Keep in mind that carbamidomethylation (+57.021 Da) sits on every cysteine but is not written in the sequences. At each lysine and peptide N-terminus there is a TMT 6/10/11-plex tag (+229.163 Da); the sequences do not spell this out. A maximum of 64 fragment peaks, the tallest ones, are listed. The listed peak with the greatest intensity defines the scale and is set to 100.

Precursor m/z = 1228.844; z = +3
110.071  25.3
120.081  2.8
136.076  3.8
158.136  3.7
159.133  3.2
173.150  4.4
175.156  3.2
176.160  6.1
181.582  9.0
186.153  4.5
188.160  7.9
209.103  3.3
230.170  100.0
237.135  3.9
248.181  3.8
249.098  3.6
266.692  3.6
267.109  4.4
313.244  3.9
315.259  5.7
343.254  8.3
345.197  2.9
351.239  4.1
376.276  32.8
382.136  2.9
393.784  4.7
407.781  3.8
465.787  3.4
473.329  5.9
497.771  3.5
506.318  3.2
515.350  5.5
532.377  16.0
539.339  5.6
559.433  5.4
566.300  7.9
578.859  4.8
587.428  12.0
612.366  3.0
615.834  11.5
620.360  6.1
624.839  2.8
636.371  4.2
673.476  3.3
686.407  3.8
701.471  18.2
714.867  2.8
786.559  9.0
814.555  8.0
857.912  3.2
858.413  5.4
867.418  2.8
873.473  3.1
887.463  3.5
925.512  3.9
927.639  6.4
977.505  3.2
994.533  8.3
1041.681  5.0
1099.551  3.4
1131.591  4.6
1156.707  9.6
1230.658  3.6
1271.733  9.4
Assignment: IYNHEY[Phospho]DDFDEDEHAS[Phospho]TNDLGEFYK
Confidence: about even
Next best: IYNHEY[Phospho]DDFDEDEHAST[Phospho]NDLGEFYK (less likely); IYNHEYDDFDEDEHAS[Phospho]T[Phospho]NDLGEFYK (less likely)
The site of the modification is ambiguous.
Protein: Transcription elongation factor SPT6, putative (PF3D7_1406200, Q8IM32) | Protein positions: 649-673 | Measured neutral mass: 3683.510 Da
Fragment assignments, taking the likeliest candidate:
  110.071 immonium H
  120.081 immonium F
  136.076 immonium Y
  230.170 cleaved tag
  315.259 a1
  343.254 b1
  376.276 y1
  382.136 int DEH
  506.318 b2
  539.339 y2
  620.360 b3
  686.407 y3

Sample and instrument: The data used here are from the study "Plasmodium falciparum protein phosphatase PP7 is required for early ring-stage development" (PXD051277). organism=Plasmodium falciparum 3D7. Recorded for this sample: strain: 3D7 DiCre PP7-HA:loxP; material: schizonts (saponin-lysed parasite pellet); medium: RPMI 1640 with Albumax II in human erythrocytes; extract: SMOAC phosphopeptide enrichment, basic reversed-phase fractionation; tmt channels: vehicle (DMSO) vs rapamycin-induced PP7 disruption, 5 each; fraction: fraction 4. Protein cleavage by trypsin. The measurements used Orbitrap Eclipse as the mass spectrometer and HCD for fragmentation.